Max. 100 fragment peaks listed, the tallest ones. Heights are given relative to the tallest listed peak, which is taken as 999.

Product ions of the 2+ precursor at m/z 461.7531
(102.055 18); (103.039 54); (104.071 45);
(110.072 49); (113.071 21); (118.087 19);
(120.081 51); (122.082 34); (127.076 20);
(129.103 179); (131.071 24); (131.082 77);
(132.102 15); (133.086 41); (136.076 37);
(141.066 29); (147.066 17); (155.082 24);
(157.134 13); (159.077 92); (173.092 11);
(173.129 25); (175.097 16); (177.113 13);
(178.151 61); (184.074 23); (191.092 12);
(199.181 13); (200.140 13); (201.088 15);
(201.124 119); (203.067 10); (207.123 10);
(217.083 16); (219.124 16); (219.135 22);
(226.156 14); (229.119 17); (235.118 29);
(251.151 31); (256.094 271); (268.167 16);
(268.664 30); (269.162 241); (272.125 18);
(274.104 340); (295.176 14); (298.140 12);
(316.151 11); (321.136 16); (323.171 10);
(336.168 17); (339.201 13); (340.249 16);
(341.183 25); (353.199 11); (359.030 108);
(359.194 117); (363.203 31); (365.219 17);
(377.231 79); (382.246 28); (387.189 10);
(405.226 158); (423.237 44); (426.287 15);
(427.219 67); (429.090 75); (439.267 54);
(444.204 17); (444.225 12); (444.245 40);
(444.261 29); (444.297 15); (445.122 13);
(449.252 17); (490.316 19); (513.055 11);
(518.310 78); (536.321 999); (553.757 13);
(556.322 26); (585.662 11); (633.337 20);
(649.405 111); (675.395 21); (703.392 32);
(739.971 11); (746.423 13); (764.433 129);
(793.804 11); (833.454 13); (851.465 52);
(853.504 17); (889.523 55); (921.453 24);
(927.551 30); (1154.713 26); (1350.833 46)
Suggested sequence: ASDIPGLHL [almost certain, 99%]
Precursor error: -0.4 ppm; Intensity explained: 60%; Backbone bonds with an ion: 8 of 8; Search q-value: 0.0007; Organism: Homo sapiens; Order not fixed by the main ion series: none
Fragment ions: y1 132.102; y2 269.162; y3 382.246; y4 439.267; y5 536.321; y5²⁺ 268.664; y6 649.405; y7 764.433; y8 851.465; b2 159.077; b3 274.104; b4 387.189; y2-H2O 251.151; y7-H2O 746.423; y8-H2O 833.454; b2-H2O 141.066; b3-H2O 256.094; a2 131.082; a4 359.194; internal-PG 155.082; internal-DI-CO 201.124; internal-SD 203.067; internal-DI 229.119; internal-IPG 268.167; internal-SDI-H2O 298.140; internal-SDI 316.151; internal-PGLH 405.226; Imm-H 110.072

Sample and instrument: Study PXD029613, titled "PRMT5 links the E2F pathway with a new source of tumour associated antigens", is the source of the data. Sample from Homo sapiens. Experimental condition: strain: HCT116; material: colon cancer cells. Measurement was carried out with no protease digestion. Instrument of acquisition: Orbitrap Fusion Lumos.